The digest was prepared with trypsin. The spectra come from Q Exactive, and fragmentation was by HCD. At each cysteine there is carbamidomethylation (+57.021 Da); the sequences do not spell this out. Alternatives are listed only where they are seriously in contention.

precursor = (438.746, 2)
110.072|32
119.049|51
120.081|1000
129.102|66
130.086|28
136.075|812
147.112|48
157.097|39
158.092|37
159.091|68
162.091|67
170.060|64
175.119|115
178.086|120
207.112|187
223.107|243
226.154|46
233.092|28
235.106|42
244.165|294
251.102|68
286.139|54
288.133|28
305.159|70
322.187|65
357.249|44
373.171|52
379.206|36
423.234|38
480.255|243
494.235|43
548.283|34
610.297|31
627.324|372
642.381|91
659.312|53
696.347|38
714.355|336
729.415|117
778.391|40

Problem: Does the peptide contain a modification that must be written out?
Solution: None to report.

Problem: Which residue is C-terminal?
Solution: K, that is, lysine.

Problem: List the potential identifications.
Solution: {"FSGVELPK": "confident, 99%"}

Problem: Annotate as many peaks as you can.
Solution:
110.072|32 ?
119.049|51 ?
120.081|1000 Imm-F
129.102|66 y1-H2O
130.086|28 y1-NH3
136.075|812 ?
147.112|48 y1
157.097|39 ?
158.092|37 ?
159.091|68 ?
162.091|67 ?
170.060|64 ?
175.119|115 ?
178.086|120 ?
207.112|187 a2
223.107|243 ?
226.154|46 y2-H2O
233.092|28 ?
235.106|42 b2
244.165|294 y2
251.102|68 ?
286.139|54 int(GVE)
288.133|28 ?
305.159|70 ?
322.187|65 ?
357.249|44 y3
373.171|52 int(SGVE)
379.206|36 ?
423.234|38 ?
480.255|243 ?
494.235|43 ?
548.283|34 ?
610.297|31 ?
627.324|372 ?
642.381|91 y6
659.312|53 ?
696.347|38 ?
714.355|336 ?
729.415|117 y7
778.391|40 ?